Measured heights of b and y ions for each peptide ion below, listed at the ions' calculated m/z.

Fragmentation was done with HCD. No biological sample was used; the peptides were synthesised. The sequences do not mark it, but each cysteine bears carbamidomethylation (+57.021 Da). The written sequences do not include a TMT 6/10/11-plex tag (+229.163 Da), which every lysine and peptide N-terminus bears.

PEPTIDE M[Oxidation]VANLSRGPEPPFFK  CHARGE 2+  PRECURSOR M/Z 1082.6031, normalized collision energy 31
376.276,30 <y1>
377.206,6 <b1>
476.274,3 <b2>
523.344,12 <y2>
547.311,3 <b3>
650.848,4 <b10++>
652.372,6 <y9++>
661.354,3 <b4>
670.413,3 <y3>
695.888,2 <y10++>
752.430,4 <y11++>
767.465,8 <y4>
774.438,3 <b5>
821.435,1 <b13++>
844.970,3 <y13++>
861.470,2 <b6>
864.518,100 <y5>
894.504,4 <y14++>
1017.571,8 <b7>
1074.593,48 <b8>
1090.613,6 <y7>
1147.635,16 <y8>
1300.688,31 <b10>
1303.736,2 <y9>
1390.768,5 <y10>
1503.852,2 <y11>
1617.895,2 <y12>
1688.932,4 <y13>
1788.001,2 <y14>
1788.930,4 <b14>

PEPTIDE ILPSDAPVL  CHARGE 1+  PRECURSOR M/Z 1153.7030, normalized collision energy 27
328.223,7 <y3>
343.254,17 <b1>
456.338,65 <b2>
553.391,2 <b3>
640.423,6 <b4>
698.372,30 <y7>
755.450,100 <b5>
811.456,16 <y8>
826.487,66 <b6>
923.540,4 <b7>
1022.608,21 <b8>

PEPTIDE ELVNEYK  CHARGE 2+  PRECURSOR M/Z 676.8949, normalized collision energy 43
359.213,100 <b1>
376.276,33 <y1>
472.297,61 <b2>
539.339,27 <y2>
571.365,23 <b3>
685.408,17 <b4>
782.425,14 <y4>
814.451,15 <b5>
881.493,7 <y5>
977.514,3 <b6>
994.577,4 <y6>

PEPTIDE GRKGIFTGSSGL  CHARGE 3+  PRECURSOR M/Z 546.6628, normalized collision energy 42
132.102,100 <y1>
189.123,72 <y2>
222.150,2 <b2++>
276.155,9 <y3>
287.192,3 <b1>
400.779,3 <b3++>
429.290,4 <b4++>
443.293,4 <b2>
485.832,9 <b5++>
559.366,9 <b6++>
609.890,11 <b7++>
638.401,31 <b8++>
681.917,23 <b9++>
725.433,13 <b10++>
753.943,10 <b11++>

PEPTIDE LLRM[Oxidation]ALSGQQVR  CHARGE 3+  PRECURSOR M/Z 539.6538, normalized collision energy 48
175.119,100 <y1>
274.187,14 <y2>
306.723,32 <b3++>
343.254,82 <b1>
402.246,11 <y3>
415.760,3 <b5++>
456.338,46 <b2>
515.818,2 <b7++>
530.305,8 <y4>
587.326,34 <y5>
612.439,2 <b3>
674.358,62 <y6>
787.442,19 <y7>
858.479,23 <y8>

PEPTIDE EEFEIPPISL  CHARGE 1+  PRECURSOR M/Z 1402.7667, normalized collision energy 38
219.134,2 <y2>
359.213,11 <b1>
429.271,7 <y4>
488.255,29 <b2>
526.324,26 <y5>
635.324,31 <b3>
764.366,100 <b4>
877.450,11 <b5>
974.503,1 <b6>

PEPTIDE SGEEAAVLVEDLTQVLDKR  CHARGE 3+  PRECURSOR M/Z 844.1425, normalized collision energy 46
175.119,18 <y1>
266.692,34 <y2++>
317.202,8 <b1>
324.206,1 <y3++>
374.224,4 <b2>
494.311,1 <y6++>
503.266,20 <b3>
532.377,48 <y2>
544.835,2 <y7++>
601.377,4 <y8++>
632.309,49 <b4>
647.404,3 <y3>
658.890,1 <y9++>
703.346,64 <b5>
760.488,4 <y4>
774.383,100 <b6>
859.556,5 <y5>
873.452,51 <b7>
914.541,1 <y14++>
986.536,17 <b8>
1085.604,3 <b9>
1088.662,5 <y7>
1201.747,6 <y8>
1214.647,1 <b10>
1316.774,3 <y9>
1329.674,4 <b11>
1445.816,3 <y10>
1544.885,2 <y11>
1657.969,1 <y12>

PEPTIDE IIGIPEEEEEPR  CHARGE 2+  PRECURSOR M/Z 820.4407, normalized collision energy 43
175.119,24 <y1>
272.172,100 <y2>
343.254,53 <b1>
401.214,8 <y3>
456.338,20 <b2>
513.360,63 <b3>
530.257,9 <y4>
626.444,26 <b4>
659.299,8 <y5>
788.342,7 <y6>
852.539,3 <b6>
917.385,1 <y7>
981.582,2 <b7>
1014.437,13 <y8>
1110.624,1 <b8>
1127.521,1 <y9>
1184.543,6 <y10>
1239.667,1 <b9>
1297.627,7 <y11>

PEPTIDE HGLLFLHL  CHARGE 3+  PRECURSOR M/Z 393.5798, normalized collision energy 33
132.102,5 <y1>
184.118,64 <b1++>
212.629,24 <b2++>
269.161,91 <y2>
325.713,21 <b4++>
367.229,24 <b1>
382.245,17 <y3>
424.251,100 <b2>
529.313,19 <y4>
537.335,64 <b3>
642.397,11 <y5>
650.419,38 <b4>
797.487,22 <b5>
910.571,2 <b6>

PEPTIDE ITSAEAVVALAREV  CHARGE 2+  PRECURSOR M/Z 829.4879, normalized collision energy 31
343.254,100 <b1>
403.230,9 <y3>
444.302,23 <b2>
474.267,10 <y4>
531.334,13 <b3>
587.351,8 <y5>
602.371,11 <b4>
658.388,14 <y6>
706.427,54 <b12++>
731.414,33 <b5>
757.457,30 <y7>
770.948,53 <b13++>
802.451,24 <b6>
856.525,13 <y8>
901.519,48 <b7>
927.562,27 <y9>
1000.588,27 <b8>
1056.605,13 <y10>
1071.625,27 <b9>
1127.642,10 <y11>
1214.674,26 <y12>
1315.722,94 <y13>

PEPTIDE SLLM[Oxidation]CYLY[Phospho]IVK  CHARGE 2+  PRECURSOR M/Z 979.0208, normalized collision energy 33
317.202,31 <b1>
376.276,100 <y1>
430.286,46 <b2>
475.344,39 <y2>
543.370,59 <b3>
588.428,21 <y3>
690.406,18 <b4>
831.458,23 <y4>
850.436,12 <b5>
944.542,19 <y5>
1013.500,13 <b6>
1107.605,18 <y6>
1126.584,13 <b7>
1267.636,13 <y7>
1369.614,8 <b8>
1414.671,8 <y8>
1482.698,9 <b9>
1527.755,6 <y9>
1581.766,10 <b10>
1640.839,3 <y10>

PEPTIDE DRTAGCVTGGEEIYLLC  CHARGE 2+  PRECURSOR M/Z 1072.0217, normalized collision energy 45
179.048,100 <y1>
292.133,17 <y2>
345.197,30 <b1>
501.298,10 <b2>
545.779,21 <b8++>
574.290,32 <b9++>
602.346,4 <b3>
602.801,73 <b10++>
667.322,94 <b11++>
673.383,3 <b4>
730.405,7 <b5>
731.843,56 <b12++>
788.385,5 <b13++>
890.435,8 <b6>
1147.573,6 <b9>
1204.594,8 <b10>
1333.637,13 <b11>
1462.679,13 <b12>

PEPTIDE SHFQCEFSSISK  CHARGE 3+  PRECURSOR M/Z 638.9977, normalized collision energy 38
227.634,5 <b2++>
301.168,10 <b3++>
317.202,10 <b1>
365.198,67 <b4++>
376.276,34 <y1>
445.213,36 <b5++>
454.261,69 <b2>
463.308,100 <y2>
509.734,47 <b6++>
576.392,26 <y3>
583.269,9 <b7++>
601.330,43 <b3>
626.785,2 <b8++>
663.424,35 <y4>
729.388,29 <b4>
750.456,43 <y5>
889.419,5 <b5>
897.524,17 <y6>
1018.461,8 <b6>
1026.567,4 <y7>
1186.598,3 <y8>